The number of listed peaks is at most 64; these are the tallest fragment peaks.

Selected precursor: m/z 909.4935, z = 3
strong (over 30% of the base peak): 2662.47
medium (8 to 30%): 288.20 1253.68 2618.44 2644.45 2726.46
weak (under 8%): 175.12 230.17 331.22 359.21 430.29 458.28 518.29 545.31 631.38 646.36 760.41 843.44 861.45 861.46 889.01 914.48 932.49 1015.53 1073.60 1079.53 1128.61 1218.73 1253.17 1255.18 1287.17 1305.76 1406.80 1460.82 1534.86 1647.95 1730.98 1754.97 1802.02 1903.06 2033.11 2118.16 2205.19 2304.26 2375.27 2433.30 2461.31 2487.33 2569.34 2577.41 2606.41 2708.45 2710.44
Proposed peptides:
* (tmt)-EVSTNTAM(ox)IQTSK(tmt)TEITELR (confidence 0.99)
Chemical formula: C109[13C]8H202N28[15N]2O41S | Monoisotopic mass: 2725.4574 Da | Error: +0.5 ppm | From protein: Keratin, type I cytoskeletal 13 (KRT13, P13646) | Residues: 306-325 | Organism: Homo sapiens | Residues whose order the peaks leave open: K13-E15, T17-E18
Fragment annotation: {"175.12": "y1", "288.20": "y2", "518.29": "y4", "631.38": "y5", "1218.73": "y8", "1305.76": "y9", "1406.80": "y10", "1534.86": "y11", "1647.95": "y12", "359.21": "b1", "458.28": "b2", "545.31": "b3", "646.36": "b4", "760.41": "b5", "861.45": "b6", "932.49": "b7", "1079.53": "b8", "1730.98": "y13-CH4SO", "1802.02": "y14-CH4SO", "1903.06": "y15-CH4SO", "2118.16": "y17-CH4SO", "2205.19": "y18-CH4SO", "2304.26": "y19-CH4SO", "843.44": "b6-H2O", "914.48": "b7-H2O", "1015.53": "b8-CH4SO", "1128.61": "b9-CH4SO", "2375.27": "b18-CH4SO", "331.22": "a1", "430.29": "a2", "2726.46": "precursor", "230.17": "tag ion"}

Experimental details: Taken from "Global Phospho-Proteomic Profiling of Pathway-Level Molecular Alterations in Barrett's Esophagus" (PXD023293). Source species: Homo sapiens. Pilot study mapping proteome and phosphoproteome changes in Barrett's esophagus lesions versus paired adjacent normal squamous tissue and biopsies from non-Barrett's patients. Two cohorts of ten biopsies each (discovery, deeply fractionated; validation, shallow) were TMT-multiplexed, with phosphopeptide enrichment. Conditions of this sample: material: esophageal biopsy; multiplexed: Barrett's esophagus, paired adjacent normal and non-Barrett's control biopsies. Enzyme: trypsin. Spectra from Q Exactive HF-X. Where isotope peaks gave a fragment's charge, it was converted to its singly charged m/z.